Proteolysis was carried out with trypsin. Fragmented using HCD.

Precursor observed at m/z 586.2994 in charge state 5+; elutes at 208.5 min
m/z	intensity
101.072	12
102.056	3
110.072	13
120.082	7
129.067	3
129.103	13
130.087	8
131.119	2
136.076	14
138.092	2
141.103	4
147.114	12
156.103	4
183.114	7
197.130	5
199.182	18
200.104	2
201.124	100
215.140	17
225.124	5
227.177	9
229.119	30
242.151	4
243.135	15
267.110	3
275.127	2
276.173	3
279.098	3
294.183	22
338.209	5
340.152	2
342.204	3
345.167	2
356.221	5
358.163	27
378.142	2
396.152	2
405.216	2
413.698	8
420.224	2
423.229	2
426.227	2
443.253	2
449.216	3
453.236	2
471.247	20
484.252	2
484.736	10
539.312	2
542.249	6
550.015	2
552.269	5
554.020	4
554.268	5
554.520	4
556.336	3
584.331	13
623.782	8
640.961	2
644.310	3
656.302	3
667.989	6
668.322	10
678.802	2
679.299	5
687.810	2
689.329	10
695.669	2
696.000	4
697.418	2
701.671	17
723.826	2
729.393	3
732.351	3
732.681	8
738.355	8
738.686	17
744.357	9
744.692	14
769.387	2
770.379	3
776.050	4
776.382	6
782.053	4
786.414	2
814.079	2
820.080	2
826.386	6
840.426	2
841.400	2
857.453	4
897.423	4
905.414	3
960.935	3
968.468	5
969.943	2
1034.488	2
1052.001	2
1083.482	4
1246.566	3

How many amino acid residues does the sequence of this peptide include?
Peptide length = 25 residues.

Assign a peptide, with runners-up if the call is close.
#1 DLELLIQTATRDLAQYDAAHHEEFK	99%

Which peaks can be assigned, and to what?
imm Q 101.072; imm E 102.056; imm H 110.072; imm F 120.082; y1-H2O 129.103; y1-NH3 130.087; imm Y 136.076; y1 147.114; int LL-CO 199.182; int AQ 200.104; a2 201.124; int LE-CO 215.140; int LE-H2O 225.124; int LL 227.177; b2 229.119; int IQ 242.151; int LE 243.135; int HE 267.110; int HH 275.127; y2-H2O 276.173; int YD 279.098; y2 294.183; int LEL-H2O 338.209; b3-H2O 340.152; y5++ 345.167; int LEL 356.221; b3 358.163; int HEE-H2O 378.142; int HEE 396.152; y3-H2O 405.216; y6++ 413.698; y3 423.229; a4 443.253; y7++ 449.216; b4-H2O 453.236; b4 471.247; y8++ 484.736; y9++ 542.249; y4 552.269; a5 556.336; b5 584.331; y10++ 623.782; y16+++ 644.310; y17+++ 667.989; y17+++ isotope 668.322; y11-H2O++ 678.802; y11-NH3++ 679.299; y11++ 687.810; y5 689.329; b6 697.418; y18+++ 701.671; y19+++ 744.357; y19+++ isotope 744.692; y20+++ 782.053; y6 826.386; y7 897.423; y8 968.468; y18++ 1052.001; y9 1083.482; y10 1246.566

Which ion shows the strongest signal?
You are looking at a2 at m/z 201.124, which corresponds to the first 2 residues (DL), charge 1+, minus CO.